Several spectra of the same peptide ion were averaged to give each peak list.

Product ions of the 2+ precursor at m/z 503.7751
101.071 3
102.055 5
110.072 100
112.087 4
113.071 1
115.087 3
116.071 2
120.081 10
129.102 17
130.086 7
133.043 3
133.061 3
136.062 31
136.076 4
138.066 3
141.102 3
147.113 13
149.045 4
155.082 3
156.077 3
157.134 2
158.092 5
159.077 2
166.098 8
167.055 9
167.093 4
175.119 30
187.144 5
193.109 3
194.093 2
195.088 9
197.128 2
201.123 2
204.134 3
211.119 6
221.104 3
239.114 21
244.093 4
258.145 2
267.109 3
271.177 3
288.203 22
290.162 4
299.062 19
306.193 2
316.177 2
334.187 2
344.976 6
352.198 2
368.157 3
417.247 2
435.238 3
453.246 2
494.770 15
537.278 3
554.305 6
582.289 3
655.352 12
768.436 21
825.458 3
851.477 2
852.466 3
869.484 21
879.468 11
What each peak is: 175.119 [y1], 288.203 [y2], 417.247 [y3], 554.305 [y4], 655.352 [y5], 768.436 [y6], 869.484 [y7], 239.114 [b2], 352.198 [b3], 453.246 [b4], 158.092 [y1-NH3], 271.177 [y2-NH3], 537.278 [y4-NH3], 851.477 [y7-H2O], 221.104 [b2-H2O], 334.187 [b3-H2O], 211.119 [a2], 494.770 [prec-H2O 2+], 267.109 [internal HE], 368.157 [internal THE], 102.055 [imm. E], 110.072 [imm. H], 112.087 [imm. R-NH3]
Best match: HTLTHEIR [99%]
Theoretical neutral mass: 1005.5356 Da
Intensity explained: 57%
Cleavages seen: 7 of 7
Species: Escherichia coli

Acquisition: Sample source (organism): Escherichia coli. Precursor fragmentation: HCD.